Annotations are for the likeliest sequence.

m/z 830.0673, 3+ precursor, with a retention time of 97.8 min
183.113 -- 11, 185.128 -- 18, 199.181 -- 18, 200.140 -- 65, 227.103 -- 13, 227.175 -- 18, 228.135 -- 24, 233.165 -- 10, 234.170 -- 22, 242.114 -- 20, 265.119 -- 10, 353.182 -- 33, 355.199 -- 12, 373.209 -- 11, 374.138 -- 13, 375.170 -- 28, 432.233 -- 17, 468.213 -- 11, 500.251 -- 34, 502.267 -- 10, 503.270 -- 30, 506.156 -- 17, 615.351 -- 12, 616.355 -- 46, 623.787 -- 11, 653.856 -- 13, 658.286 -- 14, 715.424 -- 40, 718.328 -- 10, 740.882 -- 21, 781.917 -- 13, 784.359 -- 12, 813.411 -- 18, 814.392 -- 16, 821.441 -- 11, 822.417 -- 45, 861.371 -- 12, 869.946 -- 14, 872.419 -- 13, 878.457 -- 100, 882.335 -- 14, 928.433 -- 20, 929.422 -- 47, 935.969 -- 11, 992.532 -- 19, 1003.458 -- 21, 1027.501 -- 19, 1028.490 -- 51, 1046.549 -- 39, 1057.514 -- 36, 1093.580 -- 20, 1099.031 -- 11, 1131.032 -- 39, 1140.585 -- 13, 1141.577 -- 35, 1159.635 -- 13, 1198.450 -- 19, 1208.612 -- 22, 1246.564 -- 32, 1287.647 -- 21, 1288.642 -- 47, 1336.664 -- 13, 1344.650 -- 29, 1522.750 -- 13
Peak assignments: 432.23 y3; 503.27 y4; 616.36 y5; 715.42 y6; 992.53 y8; 1093.58 y9; 1208.61 y10; 1336.66 y11; 1522.75 y12; 878.46 y14 2+; 935.97 y15 2+; 1057.51 y17 2+; 1131.03 y18 2+; 228.14 b2; 375.17 b3; 869.95 y14-NH3 2+; 1099.03 y18-CH4SO 2+; 200.14 a2; 506.16 M[+15.9949]NED internal
Match: NLM[+15.9949]NEDPK[+8.0142]WQDTNYVLANYK[+8.0142]
Est. probability: 99%
Other contenders: none close
Elemental formula: C97[13C]12H162N24[15N]4O36S; Monoisotopic mass: 2487.1711 Da; Precursor mass error: +3.6 ppm; Explained intensity: 38%; Bonds covered: 13 of 19; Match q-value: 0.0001; Protein match: RING finger protein unkempt (unk, Q86B79); Organism: Drosophila melanogaster; Neutral mass: 2487.180 Da; Residues whose order the peaks leave open: N1-L2, N4-E5, P7-K8, N13-Y14, N18-K20

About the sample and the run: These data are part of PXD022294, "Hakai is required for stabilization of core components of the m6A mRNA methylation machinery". The analysed material came from Drosophila melanogaster. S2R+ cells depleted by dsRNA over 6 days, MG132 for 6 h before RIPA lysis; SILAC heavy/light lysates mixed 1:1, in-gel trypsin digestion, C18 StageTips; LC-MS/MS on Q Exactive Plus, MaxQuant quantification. Recorded for this sample: strain: S2R+; material: cells; silac mix: Hakai knockdown (heavy) vs lacZ control knockdown (light), forward. The proteins had been digested by trypsin. Run on Q Exactive Plus, fragmented with HCD.